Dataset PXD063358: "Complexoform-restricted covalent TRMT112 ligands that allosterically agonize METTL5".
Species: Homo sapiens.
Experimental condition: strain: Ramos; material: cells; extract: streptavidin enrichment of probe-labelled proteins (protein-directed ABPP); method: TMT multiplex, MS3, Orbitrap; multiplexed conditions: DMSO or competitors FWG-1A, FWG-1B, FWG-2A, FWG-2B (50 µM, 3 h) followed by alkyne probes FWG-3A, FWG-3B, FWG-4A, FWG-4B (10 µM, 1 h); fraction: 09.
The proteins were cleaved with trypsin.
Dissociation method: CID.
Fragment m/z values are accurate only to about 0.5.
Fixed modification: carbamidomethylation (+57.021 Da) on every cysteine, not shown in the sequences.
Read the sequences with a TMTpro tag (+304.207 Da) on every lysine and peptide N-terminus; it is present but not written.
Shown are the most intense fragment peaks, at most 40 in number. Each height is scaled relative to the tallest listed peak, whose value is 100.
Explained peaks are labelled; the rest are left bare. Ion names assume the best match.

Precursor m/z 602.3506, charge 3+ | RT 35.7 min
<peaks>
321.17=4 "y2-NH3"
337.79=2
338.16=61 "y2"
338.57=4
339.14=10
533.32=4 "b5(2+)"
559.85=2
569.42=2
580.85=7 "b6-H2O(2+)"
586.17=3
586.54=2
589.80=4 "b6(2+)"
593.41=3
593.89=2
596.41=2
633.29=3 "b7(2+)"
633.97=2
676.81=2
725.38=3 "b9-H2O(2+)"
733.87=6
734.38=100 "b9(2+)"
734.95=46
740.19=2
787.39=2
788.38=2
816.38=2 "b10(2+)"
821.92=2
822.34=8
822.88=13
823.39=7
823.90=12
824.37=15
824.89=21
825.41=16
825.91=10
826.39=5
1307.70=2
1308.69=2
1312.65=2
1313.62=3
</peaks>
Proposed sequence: KGTGLLSSDYR (99%)
Mods: only the fixed ones | Formula: C67[13C]14H135N17[15N]4O24 | Theoretical neutral mass: 1804.0340 Da | Explained intensity: 47% | Cleavages seen: 5 of 10 | Organism: Homo sapiens | Observed mass: 1804.030 Da | Stretches of unproven order: K1-L5, S8-D9